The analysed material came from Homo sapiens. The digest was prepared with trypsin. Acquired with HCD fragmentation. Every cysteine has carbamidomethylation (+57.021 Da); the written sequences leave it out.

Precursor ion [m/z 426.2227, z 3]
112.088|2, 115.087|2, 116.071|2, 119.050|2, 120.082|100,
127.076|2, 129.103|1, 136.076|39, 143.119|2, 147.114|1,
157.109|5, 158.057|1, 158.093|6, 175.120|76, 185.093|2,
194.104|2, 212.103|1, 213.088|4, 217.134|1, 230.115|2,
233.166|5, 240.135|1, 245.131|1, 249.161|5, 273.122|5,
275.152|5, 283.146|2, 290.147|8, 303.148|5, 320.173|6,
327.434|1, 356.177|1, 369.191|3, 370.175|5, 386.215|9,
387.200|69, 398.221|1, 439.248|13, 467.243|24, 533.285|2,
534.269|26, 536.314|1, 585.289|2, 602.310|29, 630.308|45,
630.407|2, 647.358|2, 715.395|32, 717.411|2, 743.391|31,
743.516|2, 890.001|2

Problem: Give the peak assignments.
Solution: y1 175.12, y2 290.15, y3 387.20, y3++ 194.10, y4 534.27, y5 647.36, b2 320.17, b3 467.24, b4 630.31, b5 743.39, y1-H2O 157.11, y1-NH3 158.09, y2-NH3 273.12, y3-H2O 369.19, y3-NH3 370.18, b2-NH3 303.15, a3 439.25, a4 602.31, a5 715.40, PN(+0.98)-CO internal 185.09, PN(+0.98) internal 213.09, FP-CO internal 217.13, FP internal 245.13, imm. R-NH3 112.09, imm. F 120.08, imm. Y 136.08

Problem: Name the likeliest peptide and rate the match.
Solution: RYFYLFPN(+0.98)R - 99%